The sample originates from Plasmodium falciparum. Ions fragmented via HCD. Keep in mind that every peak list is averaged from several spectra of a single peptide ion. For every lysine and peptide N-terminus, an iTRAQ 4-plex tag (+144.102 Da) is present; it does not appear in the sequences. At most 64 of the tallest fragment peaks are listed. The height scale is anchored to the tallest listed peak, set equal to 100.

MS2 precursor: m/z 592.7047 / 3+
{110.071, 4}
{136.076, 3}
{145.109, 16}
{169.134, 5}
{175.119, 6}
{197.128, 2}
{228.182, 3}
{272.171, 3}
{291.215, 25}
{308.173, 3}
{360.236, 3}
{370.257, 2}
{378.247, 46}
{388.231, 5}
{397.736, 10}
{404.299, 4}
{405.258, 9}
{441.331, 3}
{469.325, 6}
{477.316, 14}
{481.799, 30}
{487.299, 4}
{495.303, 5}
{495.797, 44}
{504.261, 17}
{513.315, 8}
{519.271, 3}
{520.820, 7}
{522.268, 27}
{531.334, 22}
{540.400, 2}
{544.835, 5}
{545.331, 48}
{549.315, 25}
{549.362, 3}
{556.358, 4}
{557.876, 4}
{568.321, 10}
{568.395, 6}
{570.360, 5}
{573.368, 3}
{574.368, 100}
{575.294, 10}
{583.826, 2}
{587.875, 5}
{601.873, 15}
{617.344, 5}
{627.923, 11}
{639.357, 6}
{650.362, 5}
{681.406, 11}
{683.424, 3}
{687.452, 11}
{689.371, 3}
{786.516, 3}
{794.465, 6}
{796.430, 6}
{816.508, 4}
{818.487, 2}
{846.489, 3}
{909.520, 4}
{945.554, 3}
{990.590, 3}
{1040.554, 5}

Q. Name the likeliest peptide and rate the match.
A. YVDKPVVIPVSK [0.99]

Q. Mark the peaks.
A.
136.076 immonium Y
145.109 tag ion
169.134 int. PV-CO
197.128 int. PV
291.215 y1
308.173 b1
360.236 y2-H2O
370.257 int. KP
378.247 y2
388.231 int. DK
397.736 b4++
469.325 int. KPV
477.316 y3
487.299 int. VDK
495.797 b6++
504.261 b3-H2O
522.268 b3
545.331 b7++
556.358 y4-H2O
568.395 int. KPVV
574.368 y4
601.873 b8++
627.923 y9++
687.452 y5
786.516 y6
794.465 b4
990.590 b6

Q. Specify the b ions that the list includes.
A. b1, b3, b4, b6, b7 and b8.

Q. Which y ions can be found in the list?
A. y1, y2, y3, y4, y5, y6 and y9.

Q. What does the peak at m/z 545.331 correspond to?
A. At m/z 545.331 the ion is b7++, which denotes the first 7 residues (YVDKPVV), charge 2+.